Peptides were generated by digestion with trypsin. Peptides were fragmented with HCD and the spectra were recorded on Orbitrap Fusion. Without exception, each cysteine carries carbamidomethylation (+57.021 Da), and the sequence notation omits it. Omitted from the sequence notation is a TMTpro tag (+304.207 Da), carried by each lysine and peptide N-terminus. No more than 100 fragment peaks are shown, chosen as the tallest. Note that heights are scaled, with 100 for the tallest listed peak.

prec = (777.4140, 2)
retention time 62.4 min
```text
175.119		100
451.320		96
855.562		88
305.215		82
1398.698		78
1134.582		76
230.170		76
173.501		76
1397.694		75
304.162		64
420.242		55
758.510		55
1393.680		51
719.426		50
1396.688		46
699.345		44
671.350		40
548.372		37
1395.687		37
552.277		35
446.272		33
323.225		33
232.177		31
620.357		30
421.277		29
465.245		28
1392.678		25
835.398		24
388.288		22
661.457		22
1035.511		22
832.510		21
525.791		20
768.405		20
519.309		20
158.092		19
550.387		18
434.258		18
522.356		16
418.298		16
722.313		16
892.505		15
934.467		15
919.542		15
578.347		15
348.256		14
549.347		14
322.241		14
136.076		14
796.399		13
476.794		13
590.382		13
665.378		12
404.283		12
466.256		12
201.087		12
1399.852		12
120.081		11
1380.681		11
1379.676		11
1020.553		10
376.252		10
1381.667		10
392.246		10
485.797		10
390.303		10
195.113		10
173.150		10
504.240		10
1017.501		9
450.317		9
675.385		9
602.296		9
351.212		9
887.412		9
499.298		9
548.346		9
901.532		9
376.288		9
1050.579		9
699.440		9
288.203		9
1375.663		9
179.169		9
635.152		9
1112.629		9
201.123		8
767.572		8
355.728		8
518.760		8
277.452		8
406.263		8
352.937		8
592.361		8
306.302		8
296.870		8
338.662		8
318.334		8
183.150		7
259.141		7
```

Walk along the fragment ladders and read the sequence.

Since the precursor at m/z 777.4140 has charge 2+, its neutral mass is 1552.813 Da.

y ladder, read from the C-terminal end, beginning with water plus a proton (19.018):
y1 175.119: +156.101 = R
y2 304.162: +129.043 = E
y4 504.240: +200.078 = a gap that fits A + E (order open)
y6 722.313: +218.073 = a gap that fits A + M(+15.99), or M + S (order open)
y7 835.398: +113.085 = L/I
y8 934.467: +99.069 = V
y9 1035.511: +101.044 = T
y10 1134.582: +99.071 = V
Gap between the last y ion and the whole peptide (MH+): 419.24 = D with the terminal +304.21

b series, N-terminal residue first, counted from a proton (1.007):
b1 420.242: +419.235 = D with the terminal +304.21
b2 519.309: +99.067 = V
b3 620.357: +101.048 = T
b4 719.426: +99.069 = V
b5 832.510: +113.084 = L/I
b6 919.542: +87.032 = S
b7 1050.579: +131.037 = M

These singly charged ions give only part of the sequence: DVTVLSM[200.078 Da]ER. Any L could be I.

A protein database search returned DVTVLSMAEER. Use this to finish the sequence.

Gap 200.078 -> AE (200.080)
The peptide's calculated mass is 1552.809 Da.

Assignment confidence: 99%
Peak annotations: 175.12 = y(1)+ | 304.16 = y(2)+ | 504.24 = y(4)+ | 722.31 = y(6)+ | 835.40 = y(7)+ | 934.47 = y(8)+ | 1035.51 = y(9)+ | 1134.58 = y(10)+ | 420.24 = b(1)+ | 519.31 = b(2)+ | 620.36 = b(3)+ | 719.43 = b(4)+ | 832.51 = b(5)+ | 919.54 = b(6)+ | 1050.58 = b(7)+ | 158.09 = y(1)-NH3+ | 1017.50 = y(9)-H2O+ | 901.53 = b(6)-H2O+ | 392.25 = a(1)+ | 592.36 = a(3)+ | 768.41 = precursor-H2O++ | 305.22 = tag ion